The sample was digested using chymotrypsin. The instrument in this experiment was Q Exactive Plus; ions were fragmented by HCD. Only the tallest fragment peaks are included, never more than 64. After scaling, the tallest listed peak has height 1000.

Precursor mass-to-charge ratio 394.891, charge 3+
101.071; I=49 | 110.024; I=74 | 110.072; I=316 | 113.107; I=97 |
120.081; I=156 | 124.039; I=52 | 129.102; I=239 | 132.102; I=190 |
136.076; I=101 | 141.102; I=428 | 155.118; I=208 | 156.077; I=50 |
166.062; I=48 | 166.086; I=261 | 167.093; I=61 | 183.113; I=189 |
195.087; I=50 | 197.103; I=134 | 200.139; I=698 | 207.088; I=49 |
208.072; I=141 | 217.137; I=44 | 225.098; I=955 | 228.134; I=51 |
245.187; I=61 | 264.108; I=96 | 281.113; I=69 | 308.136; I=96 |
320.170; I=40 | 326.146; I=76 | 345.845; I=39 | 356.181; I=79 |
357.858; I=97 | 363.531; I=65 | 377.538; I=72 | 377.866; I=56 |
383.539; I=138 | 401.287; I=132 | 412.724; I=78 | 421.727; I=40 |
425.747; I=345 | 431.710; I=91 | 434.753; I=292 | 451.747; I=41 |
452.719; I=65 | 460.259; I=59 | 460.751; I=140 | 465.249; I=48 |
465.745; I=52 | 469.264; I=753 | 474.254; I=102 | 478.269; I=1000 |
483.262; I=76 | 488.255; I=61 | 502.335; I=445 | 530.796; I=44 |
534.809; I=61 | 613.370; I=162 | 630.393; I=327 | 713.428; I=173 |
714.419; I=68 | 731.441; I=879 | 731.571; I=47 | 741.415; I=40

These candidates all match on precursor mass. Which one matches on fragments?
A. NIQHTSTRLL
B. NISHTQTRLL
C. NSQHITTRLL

Choose B, NISHTQTRLL. Totals of matched b and y ions: 7 for A, 10 for B and 5 for C.

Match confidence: almost certain, 99%
Interpreted peaks: 101.07: Imm-Q, 110.07: Imm-H, 132.10: y(1), 197.10: internal-SH-CO, 200.14: a(2), 207.09: internal-SH-H2O, 225.10: internal-SH, 228.13: b(2), 245.19: y(2), 308.14: internal-SHT-H2O, 326.15: internal-SHT, 401.29: y(3), 425.75: y(7)-H2O^2+, 434.75: y(7)^2+, 469.26: y(8)-H2O^2+, 478.27: y(8)^2+, 502.34: y(4), 534.81: y(9)^2+, 613.37: y(5)-NH3, 630.39: y(5), 713.43: y(6)-H2O, 714.42: y(6)-NH3, 731.44: y(6)